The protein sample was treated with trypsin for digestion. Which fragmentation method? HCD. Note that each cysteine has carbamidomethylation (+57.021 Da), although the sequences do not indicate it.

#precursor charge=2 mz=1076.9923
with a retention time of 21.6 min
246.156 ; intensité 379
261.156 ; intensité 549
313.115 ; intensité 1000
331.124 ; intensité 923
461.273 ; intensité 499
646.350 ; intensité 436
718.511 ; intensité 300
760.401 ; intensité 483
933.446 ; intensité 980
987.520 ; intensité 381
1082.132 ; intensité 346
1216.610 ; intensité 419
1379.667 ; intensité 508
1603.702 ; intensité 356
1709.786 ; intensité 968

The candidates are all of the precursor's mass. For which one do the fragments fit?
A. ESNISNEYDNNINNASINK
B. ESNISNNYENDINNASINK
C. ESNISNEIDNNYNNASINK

A

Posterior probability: 99%
Interpreted peaks:
- y(2), 261.16
- b(3)-H2O, 313.12
- b(3), 331.12
- y(4), 461.27
- y(6), 646.35
- y(7), 760.40
- y(9), 987.52
- y(11), 1216.61
- y(12), 1379.67
- y(15), 1709.79